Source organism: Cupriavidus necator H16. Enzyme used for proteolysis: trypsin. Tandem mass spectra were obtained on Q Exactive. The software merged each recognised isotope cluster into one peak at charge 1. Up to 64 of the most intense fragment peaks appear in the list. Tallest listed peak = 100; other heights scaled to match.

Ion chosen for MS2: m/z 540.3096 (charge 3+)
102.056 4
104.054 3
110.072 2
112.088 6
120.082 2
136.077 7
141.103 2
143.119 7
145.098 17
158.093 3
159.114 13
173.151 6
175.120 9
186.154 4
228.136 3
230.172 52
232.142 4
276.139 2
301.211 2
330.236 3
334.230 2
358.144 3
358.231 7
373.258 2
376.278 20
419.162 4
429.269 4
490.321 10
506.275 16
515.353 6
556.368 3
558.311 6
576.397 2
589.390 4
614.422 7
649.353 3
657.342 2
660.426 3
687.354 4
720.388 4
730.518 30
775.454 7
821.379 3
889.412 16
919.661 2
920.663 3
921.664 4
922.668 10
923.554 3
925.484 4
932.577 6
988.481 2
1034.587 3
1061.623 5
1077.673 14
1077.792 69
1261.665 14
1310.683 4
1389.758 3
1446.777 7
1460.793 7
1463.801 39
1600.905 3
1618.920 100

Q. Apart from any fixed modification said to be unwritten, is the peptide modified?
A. Reportable modification: yes; a TMT 6/10/11-plex tag on the N-terminus and a TMT 6/10/11-plex tag on K10.

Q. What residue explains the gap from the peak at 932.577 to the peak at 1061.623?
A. They sit 129.046 apart, and that matches glutamate (E) (residue mass 129.043).

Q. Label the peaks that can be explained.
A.
376.278,y1+ +K[+229.1629]
730.518,y4+ +VVR
932.577,y6+ +SD
1061.623,y7+ +E
358.231,b1+ +[+229.1629]-Q
429.269,b2+ +A
558.311,b3+ +E
687.354,b4+ +E
889.412,b6+ +SD
988.481,b7+ +V
515.353,y2-NH3+
614.422,y3-NH3+
330.236,a1+
1618.920,parent+
102.056,immonium E
112.088,immonium R-NH3
230.172,intact tag

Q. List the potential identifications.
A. [+229.1629]-QAEESDVVRK[+229.1629] - 99%

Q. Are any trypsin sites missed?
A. n = 1; after R9.

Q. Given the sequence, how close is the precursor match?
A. The theoretical m/z is 540.3103, which gives an error of -1.4 ppm.